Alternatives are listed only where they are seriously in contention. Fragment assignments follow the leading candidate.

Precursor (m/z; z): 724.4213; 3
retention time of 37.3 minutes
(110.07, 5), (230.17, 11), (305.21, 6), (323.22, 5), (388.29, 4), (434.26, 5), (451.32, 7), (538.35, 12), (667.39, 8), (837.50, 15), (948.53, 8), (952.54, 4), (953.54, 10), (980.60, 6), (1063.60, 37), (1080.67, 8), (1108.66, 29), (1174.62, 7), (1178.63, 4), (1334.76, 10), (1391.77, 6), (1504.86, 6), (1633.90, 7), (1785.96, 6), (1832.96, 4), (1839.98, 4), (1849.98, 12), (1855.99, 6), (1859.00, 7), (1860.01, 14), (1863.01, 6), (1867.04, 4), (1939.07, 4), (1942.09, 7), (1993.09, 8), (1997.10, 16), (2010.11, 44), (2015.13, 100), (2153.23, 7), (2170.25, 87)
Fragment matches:
y(1) +K[TMTpro]: 451.32
y(2) +S: 538.35
y(3) +E: 667.39
y(5) +GL: 837.50
y(7) +PE: 1063.60
b(1) +[TMTpro]-E: 434.26
b(3) +NK[TMTpro]: 980.60
b(4) +Q: 1108.66
b(6) +PE: 1334.76
b(7) +G: 1391.77
b(8) +L: 1504.86
b(9) +E: 1633.90
y(6)-H2O: 948.53
y(8)-NH3: 1174.62
a(4): 1080.67
whole tag: 305.21
Proposed sequence: [TMTpro]-ENK[TMTpro]QPEGLESK[TMTpro], 99%
Modifications: a TMTpro tag on the N-terminus, a TMTpro tag on K3 and a TMTpro tag on K11
Calculated monoisotopic mass: 2170.2415 Da
Share of listed intensity explained: 32%
Bond coverage: 8 of 10
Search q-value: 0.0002
From protein: Caspase activity and apoptosis inhibitor 1 (Caap1, G3V6Y7)
Location: 215-225
Residues the ladder does not order: N2-K3, P5-E6

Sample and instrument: Organism: Rattus norvegicus. Sample conditions: material: hippocampus; time: young adult (8 weeks old at start); tmt mix: ethanol gavage and water gavage rats; fraction: 23. Proteolytic enzyme: trypsin. These spectra were measured on Q Exactive HF.